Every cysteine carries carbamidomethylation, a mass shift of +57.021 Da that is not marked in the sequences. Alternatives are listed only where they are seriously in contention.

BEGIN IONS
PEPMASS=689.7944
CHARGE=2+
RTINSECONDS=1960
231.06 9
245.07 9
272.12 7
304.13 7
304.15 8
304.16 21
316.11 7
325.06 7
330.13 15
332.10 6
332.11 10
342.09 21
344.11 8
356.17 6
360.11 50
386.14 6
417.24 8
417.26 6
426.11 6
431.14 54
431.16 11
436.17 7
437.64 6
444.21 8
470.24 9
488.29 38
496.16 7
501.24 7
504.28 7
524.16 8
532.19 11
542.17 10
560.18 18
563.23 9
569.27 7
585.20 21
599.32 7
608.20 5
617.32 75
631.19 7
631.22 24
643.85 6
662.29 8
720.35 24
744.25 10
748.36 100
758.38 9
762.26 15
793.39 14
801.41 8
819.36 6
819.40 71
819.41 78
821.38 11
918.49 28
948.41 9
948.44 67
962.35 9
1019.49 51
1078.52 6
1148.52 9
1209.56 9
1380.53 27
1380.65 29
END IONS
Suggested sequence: DDEAEAMEALER - 0.99
Modifications: none
Explained intensity: 59%
Cleavages seen: 9 of 11
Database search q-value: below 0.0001
Source protein: Endoribonuclease YbeY (ybeY, B8GX09)
Precursor neutral mass: 1377.574 Da
Residues whose order the peaks leave open: E11-R12
Peak annotations:
m/z 748.36: y6
m/z 617.32: y5
m/z 819.40: y7
m/z 948.44: y8
m/z 431.14: b4
m/z 1019.49: y9
m/z 360.11: b3
m/z 488.29: y4
m/z 631.22: b6
m/z 304.16: y2
m/z 342.09: b3-H2O
m/z 560.18: b5
m/z 330.13: int EAE
m/z 762.26: b7
m/z 542.17: b5-H2O
m/z 332.11: a3
m/z 744.25: b7-H2O
m/z 962.35: b9
m/z 231.06: b2
m/z 1148.52: y10
m/z 599.32: y5-H2O
m/z 272.12: int AEA
m/z 501.24: y9-H2O 2+

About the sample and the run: Organism: Caulobacter vibrioides NA1000. Conditions of this sample: strain: NA1000; medium: PYE. The peptides come from proteins digested with trypsin. Acquired on timsTOF Pro.